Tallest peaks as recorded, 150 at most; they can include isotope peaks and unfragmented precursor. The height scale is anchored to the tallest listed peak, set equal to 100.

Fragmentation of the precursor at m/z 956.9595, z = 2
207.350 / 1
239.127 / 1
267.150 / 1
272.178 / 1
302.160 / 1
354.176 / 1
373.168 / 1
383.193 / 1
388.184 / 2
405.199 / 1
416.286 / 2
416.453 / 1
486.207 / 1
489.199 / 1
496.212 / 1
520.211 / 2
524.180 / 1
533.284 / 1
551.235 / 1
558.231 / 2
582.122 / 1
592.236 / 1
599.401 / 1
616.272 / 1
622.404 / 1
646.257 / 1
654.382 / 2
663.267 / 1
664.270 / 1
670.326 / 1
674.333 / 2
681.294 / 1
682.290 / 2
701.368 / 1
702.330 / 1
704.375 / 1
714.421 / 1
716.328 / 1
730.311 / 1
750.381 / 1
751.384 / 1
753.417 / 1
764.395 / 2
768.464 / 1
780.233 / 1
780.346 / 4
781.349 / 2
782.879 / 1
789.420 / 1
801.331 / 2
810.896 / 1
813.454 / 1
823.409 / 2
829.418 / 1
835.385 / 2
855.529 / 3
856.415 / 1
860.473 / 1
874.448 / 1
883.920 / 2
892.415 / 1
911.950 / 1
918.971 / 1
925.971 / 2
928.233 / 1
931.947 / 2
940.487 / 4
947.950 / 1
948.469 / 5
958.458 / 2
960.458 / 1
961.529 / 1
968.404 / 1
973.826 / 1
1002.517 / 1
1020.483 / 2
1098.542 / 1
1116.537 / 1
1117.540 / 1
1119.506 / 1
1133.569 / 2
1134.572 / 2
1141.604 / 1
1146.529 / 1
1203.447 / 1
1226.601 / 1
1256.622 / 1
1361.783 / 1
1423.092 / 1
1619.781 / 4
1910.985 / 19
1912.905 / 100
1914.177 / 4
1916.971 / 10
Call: FFNSANVLQGFQM[+15.9949]HTR, highly likely, 90%
Modified residues: oxidation on M13
Elemental formula: C85H125N25O24S
Calculated monoisotopic mass: 1911.9050 Da
Explained intensity: 48%
Backbone bonds with an ion: 6 of 15
Protein match: MAP kinase-activating death domain protein (Madd, Q80U28)
Measured neutral mass: 1911.904 Da
Peak annotations: 267.15 (a2+), 496.21 (b4+), 681.29 (b6+), 835.39 (y6+), 892.42 (y7+), 947.95 (p-H2O++), 1020.48 (y8+), 1116.54 (y9-NH3+), 1117.54 (y9-NH3+ iso1), 1133.57 (y9+), 1134.57 (y9+ iso1), 1912.91 (p+)

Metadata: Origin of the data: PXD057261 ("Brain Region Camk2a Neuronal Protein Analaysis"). The sample is from Mus musculus. The sample: extract: BONCAT-labelled protein enrichment (DBCO beads). The proteins had been digested by trypsin. Measurements were performed with timsTOF Pro as the instrument.